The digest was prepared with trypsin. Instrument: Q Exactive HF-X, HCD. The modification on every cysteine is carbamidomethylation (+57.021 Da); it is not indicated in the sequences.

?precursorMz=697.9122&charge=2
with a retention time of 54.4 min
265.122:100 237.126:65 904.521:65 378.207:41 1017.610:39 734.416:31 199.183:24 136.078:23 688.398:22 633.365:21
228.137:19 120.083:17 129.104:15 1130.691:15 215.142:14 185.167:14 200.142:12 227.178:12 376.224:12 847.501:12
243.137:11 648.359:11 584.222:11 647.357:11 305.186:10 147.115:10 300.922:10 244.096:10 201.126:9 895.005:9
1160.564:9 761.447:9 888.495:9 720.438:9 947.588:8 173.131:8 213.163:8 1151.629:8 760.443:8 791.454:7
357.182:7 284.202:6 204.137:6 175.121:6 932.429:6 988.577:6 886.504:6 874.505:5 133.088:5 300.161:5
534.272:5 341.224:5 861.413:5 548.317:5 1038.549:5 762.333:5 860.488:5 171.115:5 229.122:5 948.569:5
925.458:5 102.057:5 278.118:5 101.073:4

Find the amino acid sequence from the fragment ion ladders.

Precursor m/z 697.9122, charge 2+, neutral mass 1393.810 Da.

y-ion series, C-terminus onward, starting at 19.018 (water plus a proton):
y1 147.115: +128.097 = K
y2 204.137: +57.022 = G
y3 305.186: +101.049 = T
y4 376.224: +71.038 = A
y ion 633.365: +257.141 = a gap consistent with E + K, or R + T
y ion 734.416: +101.051 = T
y ion 847.501: +113.085 = L/I
y ion 904.521: +57.020 = G
y ion 1017.610: +113.089 = L/I
y ion 1130.691: +113.081 = L/I
End of the y ladder to MH+: 264.13 = a gap consistent with T + Y

Take a proton (1.007) as the start and read the b series from the N-terminus:
b2 265.122: +264.115 = a gap consistent with T + Y
b3 378.207: +113.085 = L/I
b5 548.317: +170.110 = a gap consistent with A + V, or G + L/I

Partial sequence: <gap 264.115>LLGLT<gap 257.141>ATGK. Any L could be I.

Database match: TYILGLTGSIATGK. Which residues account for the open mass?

264.115 Da is TY, whose residues add up to 264.111.
257.141 Da is GSI, whose residues add up to 257.138.
Calculated mass 1393.782 Da; observed 1393.810 Da.

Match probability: 0.90
Assignments:
129.104: y1-H2O
136.078: imm(Y)
147.115: y1
171.115: int(LG)
173.131: int(SI-CO)
199.183: int(IL-CO)
201.126: int(SI)
204.137: y2
215.142: int(LT)
227.178: int(IL)
237.126: a2
265.122: b2
284.202: int(ILG)
305.186: y3
376.224: y4
378.207: b3
548.317: b5
633.365: y7
734.416: y8
847.501: y9
886.504: y10-H2O
888.495: b9-H2O
904.521: y10
1017.610: y11
1130.691: y12